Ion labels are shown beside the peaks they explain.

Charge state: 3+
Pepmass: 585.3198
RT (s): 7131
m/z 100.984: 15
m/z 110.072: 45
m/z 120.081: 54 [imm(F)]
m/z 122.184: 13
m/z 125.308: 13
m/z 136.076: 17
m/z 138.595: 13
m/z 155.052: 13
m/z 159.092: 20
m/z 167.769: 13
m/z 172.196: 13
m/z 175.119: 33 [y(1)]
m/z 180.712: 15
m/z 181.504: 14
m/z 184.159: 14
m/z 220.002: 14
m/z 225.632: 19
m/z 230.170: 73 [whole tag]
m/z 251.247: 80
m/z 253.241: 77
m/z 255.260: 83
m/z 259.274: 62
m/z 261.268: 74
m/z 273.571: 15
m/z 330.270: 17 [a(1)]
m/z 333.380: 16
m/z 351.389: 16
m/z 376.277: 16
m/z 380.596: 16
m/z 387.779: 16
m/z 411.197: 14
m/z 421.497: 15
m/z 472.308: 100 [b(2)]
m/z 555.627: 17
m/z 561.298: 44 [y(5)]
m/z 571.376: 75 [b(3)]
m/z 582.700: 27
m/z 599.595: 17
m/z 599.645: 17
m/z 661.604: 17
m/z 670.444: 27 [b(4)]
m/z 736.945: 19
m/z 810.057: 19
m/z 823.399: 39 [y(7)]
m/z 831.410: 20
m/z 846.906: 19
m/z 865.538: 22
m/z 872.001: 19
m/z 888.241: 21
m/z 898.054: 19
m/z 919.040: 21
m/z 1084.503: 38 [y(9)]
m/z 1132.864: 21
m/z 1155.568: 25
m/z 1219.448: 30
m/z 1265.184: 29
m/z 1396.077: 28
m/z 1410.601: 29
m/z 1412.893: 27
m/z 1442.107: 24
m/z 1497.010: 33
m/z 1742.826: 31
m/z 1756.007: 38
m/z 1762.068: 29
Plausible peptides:
* K(tmt)NVVFNFDGDTLR (prob. 80%)
* another sequence or form (prob. 20%)
Precursor neutral mass: 1752.938 Da

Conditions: The sample is from Mytilus galloprovincialis. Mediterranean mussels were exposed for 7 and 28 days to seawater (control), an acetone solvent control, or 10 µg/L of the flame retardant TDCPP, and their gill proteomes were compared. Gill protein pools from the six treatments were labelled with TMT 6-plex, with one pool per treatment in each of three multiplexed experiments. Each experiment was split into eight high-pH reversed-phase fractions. The digesting enzyme was trypsin. The instrument was LTQ Orbitrap Elite.